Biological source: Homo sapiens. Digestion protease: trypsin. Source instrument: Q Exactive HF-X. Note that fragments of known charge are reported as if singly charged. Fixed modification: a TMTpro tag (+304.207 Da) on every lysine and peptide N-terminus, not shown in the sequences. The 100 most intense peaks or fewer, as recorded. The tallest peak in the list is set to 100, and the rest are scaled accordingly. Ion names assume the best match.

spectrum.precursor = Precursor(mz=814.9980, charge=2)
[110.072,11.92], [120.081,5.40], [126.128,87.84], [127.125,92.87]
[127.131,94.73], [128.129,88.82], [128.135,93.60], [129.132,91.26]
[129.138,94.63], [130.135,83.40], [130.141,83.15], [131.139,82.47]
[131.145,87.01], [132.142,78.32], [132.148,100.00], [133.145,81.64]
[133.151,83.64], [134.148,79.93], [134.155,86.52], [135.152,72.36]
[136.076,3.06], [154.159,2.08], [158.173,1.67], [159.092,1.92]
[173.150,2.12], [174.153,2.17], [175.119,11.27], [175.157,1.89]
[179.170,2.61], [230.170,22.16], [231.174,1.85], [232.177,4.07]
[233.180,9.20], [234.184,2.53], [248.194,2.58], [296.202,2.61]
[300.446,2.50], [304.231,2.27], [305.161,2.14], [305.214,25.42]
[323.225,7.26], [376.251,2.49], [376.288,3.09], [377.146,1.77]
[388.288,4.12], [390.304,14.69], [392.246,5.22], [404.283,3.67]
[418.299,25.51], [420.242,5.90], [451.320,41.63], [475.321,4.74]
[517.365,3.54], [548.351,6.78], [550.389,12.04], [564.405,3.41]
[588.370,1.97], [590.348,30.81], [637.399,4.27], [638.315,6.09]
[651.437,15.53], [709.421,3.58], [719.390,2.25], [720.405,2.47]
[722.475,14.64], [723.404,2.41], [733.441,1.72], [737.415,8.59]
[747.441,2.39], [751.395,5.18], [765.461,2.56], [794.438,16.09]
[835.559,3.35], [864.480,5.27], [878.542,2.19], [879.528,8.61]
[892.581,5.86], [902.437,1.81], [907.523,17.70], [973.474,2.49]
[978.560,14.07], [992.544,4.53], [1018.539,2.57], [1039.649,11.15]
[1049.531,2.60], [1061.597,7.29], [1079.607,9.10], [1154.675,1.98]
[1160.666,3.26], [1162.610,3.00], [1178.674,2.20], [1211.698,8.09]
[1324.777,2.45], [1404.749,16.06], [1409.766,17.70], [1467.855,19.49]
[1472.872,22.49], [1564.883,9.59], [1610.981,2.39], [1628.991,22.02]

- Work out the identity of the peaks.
  451.320 [y(1)], 550.389 [y(2)], 651.437 [y(3)], 722.475 [y(4)], 835.559 [y(5)], 892.581 [y(6)], 1039.649 [y(7)], 1154.675 [y(8)], 1211.698 [y(9)], 418.299 [b(1)], 475.321 [b(2)], 590.348 [b(3)], 737.415 [b(4)], 794.438 [b(5)], 907.523 [b(6)], 978.560 [b(7)], 1079.607 [b(8)], 1178.674 [b(9)], 1061.597 [b(8)-H2O], 1160.666 [b(9)-H2O], 390.304 [a(1)], 709.421 [a(4)], 879.528 [a(6)], 1628.991 [parent], 377.146 [int(GDFG)], 120.081 [Imm-F], 305.214 [tag ion], 126.128 [reporter], 127.125 [reporter], 127.131 [reporter], 128.129 [reporter], 128.135 [reporter], 129.132 [reporter], 129.138 [reporter], 130.135 [reporter], 130.141 [reporter], 131.139 [reporter], 131.145 [reporter], 132.142 [reporter], 132.148 [reporter], 133.145 [reporter], 133.151 [reporter], 134.148 [reporter], 134.155 [reporter], 135.152 [reporter]

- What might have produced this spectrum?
  IGDFGLATVK
Probability correct: 0.99
Also possible: none

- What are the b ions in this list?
  b1, b2, b3, b4, b5, b6, b7, b8 and b9.